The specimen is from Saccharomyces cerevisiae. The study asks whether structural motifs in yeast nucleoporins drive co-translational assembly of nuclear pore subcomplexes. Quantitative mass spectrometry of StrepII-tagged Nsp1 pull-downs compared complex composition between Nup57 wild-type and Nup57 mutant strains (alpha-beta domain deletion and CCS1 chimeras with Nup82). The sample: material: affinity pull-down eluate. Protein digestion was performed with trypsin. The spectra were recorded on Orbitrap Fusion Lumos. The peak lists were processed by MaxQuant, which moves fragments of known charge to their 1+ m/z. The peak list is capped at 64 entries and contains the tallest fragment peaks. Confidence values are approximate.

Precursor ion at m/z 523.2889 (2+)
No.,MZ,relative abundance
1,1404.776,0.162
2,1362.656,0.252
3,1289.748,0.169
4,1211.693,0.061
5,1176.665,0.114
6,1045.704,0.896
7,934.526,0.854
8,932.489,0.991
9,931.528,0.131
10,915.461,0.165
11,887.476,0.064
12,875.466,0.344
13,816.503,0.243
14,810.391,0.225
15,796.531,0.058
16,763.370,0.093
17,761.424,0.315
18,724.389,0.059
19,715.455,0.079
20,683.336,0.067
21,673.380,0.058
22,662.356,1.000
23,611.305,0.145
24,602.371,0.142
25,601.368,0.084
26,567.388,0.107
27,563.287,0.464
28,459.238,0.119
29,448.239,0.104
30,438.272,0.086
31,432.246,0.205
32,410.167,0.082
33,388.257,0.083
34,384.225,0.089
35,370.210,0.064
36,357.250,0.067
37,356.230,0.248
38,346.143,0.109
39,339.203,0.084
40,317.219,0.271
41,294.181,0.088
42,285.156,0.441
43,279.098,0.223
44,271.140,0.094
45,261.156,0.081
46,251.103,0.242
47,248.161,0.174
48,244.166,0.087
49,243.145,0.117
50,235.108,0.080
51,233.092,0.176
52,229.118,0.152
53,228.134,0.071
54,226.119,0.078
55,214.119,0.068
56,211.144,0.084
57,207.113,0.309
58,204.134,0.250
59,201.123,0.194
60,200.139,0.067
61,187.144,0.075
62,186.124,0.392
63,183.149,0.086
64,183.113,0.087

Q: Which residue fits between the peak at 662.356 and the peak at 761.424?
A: The observed gap, 99.068, agrees with the residue mass of valine (V), 99.068.

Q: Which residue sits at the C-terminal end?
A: Lysine, i.e. K.

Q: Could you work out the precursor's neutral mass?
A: Evaluating 2 × (m/z − 1.00728) gives 1044.563 Da.

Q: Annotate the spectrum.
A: 186.124 is y2-H2O | 204.134 is y2 | 271.140 is GNV internal | 285.156 is b3 | 317.219 is y3 | 346.143 is VMD internal | 356.230 is a4 | 370.210 is GNVV internal | 384.225 is b4 | 432.246 is y4 | 563.287 is y5 | 662.356 is y6 | 761.424 is y7 | 875.466 is y8 | 915.461 is y9-NH3 | 932.489 is y9

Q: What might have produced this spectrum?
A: IGNVVMDIGK, probability 0.99